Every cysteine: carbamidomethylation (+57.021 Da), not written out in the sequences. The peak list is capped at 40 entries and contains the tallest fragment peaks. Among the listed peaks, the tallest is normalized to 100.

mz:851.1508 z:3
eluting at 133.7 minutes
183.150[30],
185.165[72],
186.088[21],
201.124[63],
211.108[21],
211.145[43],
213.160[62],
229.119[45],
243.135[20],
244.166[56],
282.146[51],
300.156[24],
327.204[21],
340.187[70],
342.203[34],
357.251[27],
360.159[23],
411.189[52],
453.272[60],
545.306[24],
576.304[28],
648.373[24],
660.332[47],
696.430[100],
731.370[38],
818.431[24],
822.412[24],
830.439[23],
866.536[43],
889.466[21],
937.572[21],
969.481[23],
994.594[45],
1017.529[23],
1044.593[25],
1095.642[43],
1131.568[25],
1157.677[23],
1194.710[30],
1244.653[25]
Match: IVEYALEAGANIIVTGAGLPLELPK
Posterior probability: 0.99
Close rivals: none found
PTMs: none
Chemical formula: C118H195N27O35
Calculated monoisotopic mass: 2550.4309 Da
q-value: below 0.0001
Protein's organism: Fusobacterium nucleatum
Order not shown by the fragments: I1-V2, Y4-A5, L6-E7, G9-A10, G18-L19, P20-E22, P24-K25
Labelled peaks:
  183.150 LP-CO internal
  185.165 a(2)+
  186.088 AN internal
  201.124 VT internal
  211.108 VE-H2O internal
  211.145 LP internal
  213.160 b(2)+
  229.119 VE internal
  243.135 LE internal
  244.166 y(2)+
  340.187 PLE internal
  342.203 b(3)+
  357.251 y(3)+
  453.272 LPLE internal
  576.304 b(5)+
  696.430 y(6)+
  818.431 b(7)+
  866.536 y(8)+
  889.466 b(8)+
  937.572 y(9)+
  994.594 y(10)+
  1017.529 b(10)+
  1095.642 y(11)+
  1131.568 b(11)+
  1194.710 y(12)+
  1244.653 b(12)+

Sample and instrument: Species of origin: Fusobacterium nucleatum subsp. nucleatum ATCC 23726. Experimental condition: strain: ATCC 23726; material: cells; genome: NZ_CP028109.1. enzyme=trypsin. Precursors were fragmented using HCD; instrument: Orbitrap Fusion.